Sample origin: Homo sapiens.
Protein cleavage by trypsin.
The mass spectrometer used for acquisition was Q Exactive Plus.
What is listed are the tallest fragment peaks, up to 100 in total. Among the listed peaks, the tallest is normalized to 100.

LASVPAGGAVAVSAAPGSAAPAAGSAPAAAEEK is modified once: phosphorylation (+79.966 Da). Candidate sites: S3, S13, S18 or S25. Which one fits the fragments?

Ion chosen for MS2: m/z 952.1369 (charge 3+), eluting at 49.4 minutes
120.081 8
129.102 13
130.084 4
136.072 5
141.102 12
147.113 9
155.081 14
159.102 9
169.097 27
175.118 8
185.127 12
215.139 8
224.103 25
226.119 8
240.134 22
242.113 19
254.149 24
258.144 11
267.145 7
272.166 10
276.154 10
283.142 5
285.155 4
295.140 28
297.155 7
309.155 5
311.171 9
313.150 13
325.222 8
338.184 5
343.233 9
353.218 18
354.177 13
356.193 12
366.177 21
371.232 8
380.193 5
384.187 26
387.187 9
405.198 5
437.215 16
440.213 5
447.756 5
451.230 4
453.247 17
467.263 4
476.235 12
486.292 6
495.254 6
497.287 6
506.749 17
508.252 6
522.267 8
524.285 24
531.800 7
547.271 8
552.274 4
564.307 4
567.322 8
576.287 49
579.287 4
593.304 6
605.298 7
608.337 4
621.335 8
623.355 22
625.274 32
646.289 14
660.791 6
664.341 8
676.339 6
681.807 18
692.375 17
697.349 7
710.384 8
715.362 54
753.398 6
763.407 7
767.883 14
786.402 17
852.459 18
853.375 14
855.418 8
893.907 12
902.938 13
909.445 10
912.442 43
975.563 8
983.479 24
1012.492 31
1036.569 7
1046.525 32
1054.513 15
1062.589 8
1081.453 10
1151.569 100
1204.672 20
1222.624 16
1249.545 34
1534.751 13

Site = S25; peptide = LASVPAGGAVAVSAAPGSAAPAAGS[Phospho]APAAAEEK. A fit to y13++ at 625.274, y11 at 1081.453 and y13 at 1249.545 is obtained with S25 and not with S18. Ion(s) y13++ at 625.274, y11 at 1081.453 and y13 at 1249.545: match for S25, no match for S13. What is seen for y13++ at 625.274, y11 at 1081.453 and y13 at 1249.545 fits S25 and does not fit S3.

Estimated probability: 99%
Peaks accounted for:
* 129.102 = y1-H2O
* 130.084 = y1-NH3
* 141.102 = int. PA-CO
* 147.113 = y1
* 155.081 = int. PG
* 169.097 = int. PA
* 185.127 = b2
* 224.103 = int. PGS-H2O
* 226.119 = int. PAG
* 240.134 = int. AAP
* 242.113 = int. PGS
* 254.149 = b3-H2O
* 258.144 = y2-H2O
* 276.154 = y2
* 283.142 = int. PAGG
* 285.155 = int. GGAV
* 297.155 = int. AAPG
* 311.171 = int. AAPA
* 313.150 = int. APGS
* 343.233 = a4
* 353.218 = b4-H2O
* 354.177 = int. PAGGA
* 371.232 = b4
* 384.187 = int. PGSAA
* 387.187 = y3-H2O
* 405.198 = y3
* 440.213 = int. PAAAE
* 453.247 = int. PAGGAV
* 476.235 = y4
* 547.271 = y5
* 576.287 = y13-H3PO4++
* 625.274 = y13++
* 660.791 = y14++
* 697.349 = y7-H2O
* 715.362 = y7
* 767.883 = y18-H3PO4++
* 786.402 = y8
* 855.418 = y9-H3PO4
* 912.442 = y10-H3PO4
* 975.563 = b12-H2O
* 983.479 = y11-H3PO4
* 1054.513 = y12-H3PO4
* 1062.589 = b13-H2O
* 1081.453 = y11
* 1151.569 = y13-H3PO4
* 1204.672 = b15-H2O
* 1222.624 = y14-H3PO4
* 1249.545 = y13
* 1534.751 = y18-H3PO4